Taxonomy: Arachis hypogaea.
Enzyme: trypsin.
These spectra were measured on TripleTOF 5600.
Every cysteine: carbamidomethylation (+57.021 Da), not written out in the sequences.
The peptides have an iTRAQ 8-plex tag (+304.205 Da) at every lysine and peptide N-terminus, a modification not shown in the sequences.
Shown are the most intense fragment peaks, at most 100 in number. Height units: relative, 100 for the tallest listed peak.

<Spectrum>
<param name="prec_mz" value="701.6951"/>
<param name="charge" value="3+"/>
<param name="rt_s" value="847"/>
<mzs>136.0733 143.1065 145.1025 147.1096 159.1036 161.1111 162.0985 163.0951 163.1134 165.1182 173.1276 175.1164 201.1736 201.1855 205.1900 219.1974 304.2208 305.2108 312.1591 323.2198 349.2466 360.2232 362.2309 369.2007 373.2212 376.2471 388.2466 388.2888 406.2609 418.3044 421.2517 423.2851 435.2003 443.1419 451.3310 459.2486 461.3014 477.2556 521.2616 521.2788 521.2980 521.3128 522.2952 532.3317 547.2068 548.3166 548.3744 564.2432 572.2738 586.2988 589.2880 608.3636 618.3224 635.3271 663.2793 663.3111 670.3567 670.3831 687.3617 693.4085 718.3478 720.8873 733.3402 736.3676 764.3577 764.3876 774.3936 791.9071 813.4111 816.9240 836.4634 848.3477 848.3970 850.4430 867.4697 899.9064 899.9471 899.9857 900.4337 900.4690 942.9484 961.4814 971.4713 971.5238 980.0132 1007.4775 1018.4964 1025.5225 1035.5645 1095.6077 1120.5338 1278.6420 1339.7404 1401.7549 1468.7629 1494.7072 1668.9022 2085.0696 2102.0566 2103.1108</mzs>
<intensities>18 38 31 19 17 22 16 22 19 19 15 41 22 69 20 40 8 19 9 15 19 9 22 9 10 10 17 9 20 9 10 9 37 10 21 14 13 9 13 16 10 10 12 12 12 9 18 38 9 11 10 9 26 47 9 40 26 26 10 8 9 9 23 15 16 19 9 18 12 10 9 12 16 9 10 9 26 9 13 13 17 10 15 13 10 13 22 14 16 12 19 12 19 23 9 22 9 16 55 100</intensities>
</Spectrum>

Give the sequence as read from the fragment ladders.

From precursor m/z 701.6951 and charge 3+, the neutral mass comes to 2102.063 Da.

y series, reading in from the C-terminus, initial value water plus a proton (19.018):
y1 175.1164: +156.0986 = R
y3 435.2003: +260.0839 = perhaps E + M (order unknown)
y4 564.2432: +129.0429 = E
y5 663.3111: +99.0679 = V
y6 1095.6077: +432.2966 = K(+304.21)
y8 1339.7404: +244.1327 = perhaps F + P, or L/I + M (order unknown)
MH+ exceeds the last y ion by 763.33, corresponding to a gap of unknown composition

Beginning at a proton (1.007), read the b ions from the N-terminus:
b1 406.2609: +405.2536 = T with the terminal +304.21
b2 521.2788: +115.0179 = D
b3 635.3271: +114.0483 = N
b4 764.3876: +129.0605 = E
b? 1668.9022: +904.5146 = a gap of unknown composition
Step from the final b ion to the whole peptide (MH+ - H2O): 416.16 = a gap of unknown composition

These singly charged ions give only part of the sequence: TDNE(244.1327 Da)KVE(260.0839 Da)R.

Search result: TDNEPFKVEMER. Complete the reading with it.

The gap of 244.1327 is PF, calculated 244.121.
The gap of 260.0839 is ME, calculated 260.083.
Its calculated mass is 2102.093 Da, and the precursor gives 2102.063.

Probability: 99%
Fragment ions:
* 175.1164 = y1 +R
* 435.2003 = y3 +ME
* 564.2432 = y4 +E
* 663.3111 = y5 +V
* 1095.6077 = y6 +K
* 548.3166 = y6²⁺
* 1339.7404 = y8 +PF
* 670.3831 = y8²⁺
* 1468.7629 = y9 +E
* 791.9071 = y10²⁺ +N
* 406.2609 = b1 +T
* 521.2788 = b2 +D
* 635.3271 = b3 +N
* 764.3876 = b4 +E
* 720.8873 = b7²⁺ +PFK
* 1668.9022 = b9 +VE
* 900.4690 = b10²⁺ +M
* 305.2108 = intact tag